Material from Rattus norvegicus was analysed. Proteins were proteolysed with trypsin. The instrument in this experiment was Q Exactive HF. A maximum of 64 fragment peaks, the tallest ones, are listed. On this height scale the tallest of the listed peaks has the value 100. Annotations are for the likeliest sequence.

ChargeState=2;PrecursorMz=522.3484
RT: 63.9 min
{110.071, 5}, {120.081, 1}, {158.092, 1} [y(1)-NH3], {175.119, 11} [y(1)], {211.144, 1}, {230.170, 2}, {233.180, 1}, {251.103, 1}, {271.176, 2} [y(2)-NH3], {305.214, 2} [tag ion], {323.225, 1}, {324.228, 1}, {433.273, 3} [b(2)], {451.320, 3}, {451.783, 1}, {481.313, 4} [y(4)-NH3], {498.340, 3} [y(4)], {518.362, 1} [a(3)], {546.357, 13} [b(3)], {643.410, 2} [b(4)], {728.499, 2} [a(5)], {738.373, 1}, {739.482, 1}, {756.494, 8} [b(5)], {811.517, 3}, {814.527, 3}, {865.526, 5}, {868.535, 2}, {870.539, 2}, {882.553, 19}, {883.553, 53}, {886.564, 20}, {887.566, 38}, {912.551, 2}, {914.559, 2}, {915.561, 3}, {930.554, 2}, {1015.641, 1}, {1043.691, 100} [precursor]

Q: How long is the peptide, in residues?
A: Peptide length = 7 residues.

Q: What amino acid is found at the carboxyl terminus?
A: Arginine [R].

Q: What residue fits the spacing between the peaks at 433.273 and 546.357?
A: The residue mass of leucine or isoleucine (L/I) is 113.084, which matches the gap of 113.084.

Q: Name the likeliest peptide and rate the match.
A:
- [+304.2071]-GALPLLR - secure

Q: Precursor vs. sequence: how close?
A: Against the calculated m/z of 522.3485, the error is -0.1 ppm.

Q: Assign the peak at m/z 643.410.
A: The annotation at m/z 643.410 is b(4), which stands for the first 4 residues (GALP), charge 1+.

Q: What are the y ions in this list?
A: y1 and y4.